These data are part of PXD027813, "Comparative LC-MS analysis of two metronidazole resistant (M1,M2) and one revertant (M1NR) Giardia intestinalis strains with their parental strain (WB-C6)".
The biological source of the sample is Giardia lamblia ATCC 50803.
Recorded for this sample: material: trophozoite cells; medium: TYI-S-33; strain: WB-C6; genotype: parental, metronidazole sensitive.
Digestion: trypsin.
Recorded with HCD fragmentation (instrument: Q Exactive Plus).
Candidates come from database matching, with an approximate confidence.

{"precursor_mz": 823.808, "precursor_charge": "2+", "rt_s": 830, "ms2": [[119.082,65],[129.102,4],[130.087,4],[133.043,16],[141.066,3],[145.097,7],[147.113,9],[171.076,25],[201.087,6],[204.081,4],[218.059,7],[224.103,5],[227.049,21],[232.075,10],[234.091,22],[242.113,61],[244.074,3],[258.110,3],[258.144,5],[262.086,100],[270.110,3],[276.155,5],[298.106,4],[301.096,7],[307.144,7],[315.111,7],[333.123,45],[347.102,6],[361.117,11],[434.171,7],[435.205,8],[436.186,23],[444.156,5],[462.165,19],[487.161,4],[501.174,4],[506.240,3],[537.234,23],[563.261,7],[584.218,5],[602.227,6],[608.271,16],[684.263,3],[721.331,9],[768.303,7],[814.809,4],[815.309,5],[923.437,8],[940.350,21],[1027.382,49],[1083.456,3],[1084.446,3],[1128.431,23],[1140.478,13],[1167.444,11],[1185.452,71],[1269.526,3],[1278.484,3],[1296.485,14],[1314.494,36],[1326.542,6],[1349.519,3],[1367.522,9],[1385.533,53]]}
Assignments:
147.113	y1 +K
276.155	y2 +E
436.186	y3 +C[Carbamidomethyl]
537.234	y4 +T
608.271	y5 +A
768.303	y6 +C[Carbamidomethyl]
940.350	y8 +DG
1027.382	y9 +S
1128.431	y10 +T
1185.452	y11 +G
1314.494	y12 +E
1385.533	y13 +A
262.086	b2 +TC[Carbamidomethyl]
333.123	b3 +A
462.165	b4 +E
129.102	y1-H2O
130.087	y1-NH3
258.144	y2-H2O
1167.444	y11-H2O
584.218	y11-H2O^2
1296.485	y12-H2O
1367.522	y13-H2O
684.263	y13-H2O^2
244.074	b2-H2O
315.111	b3-H2O
444.156	b4-H2O
501.174	b5-H2O
602.227	b6-H2O
234.091	a2
434.171	a4
814.809	p-H2O^2
201.087	internal AE
204.081	internal C[Carbamidomethyl]A-CO
218.059	internal GC[Carbamidomethyl]
232.075	internal C[Carbamidomethyl]A
258.110	internal AEG
361.117	internal C[Carbamidomethyl]AE
133.043	immonium C(cam)
815.309	p-H2O^2 13C
Sequence: TC[Carbamidomethyl]AEGTSDGC[Carbamidomethyl]ATC[Carbamidomethyl]EK - 0.99
Explained intensity: 70%
Bonds covered: 12 of 14
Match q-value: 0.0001
Order not fixed by the main ion series: T1-C2, D8-G9
Looks chimeric with: GTC[Carbamidomethyl]GEGC[Carbamidomethyl]TTGTGAGAC[Carbamidomethyl]K [z=2] - y2 307.144, y4 435.205, y5 506.240, y6 563.261, y8 721.331, y11 1083.456, y12 1140.478, y13 1269.526, y14 1326.542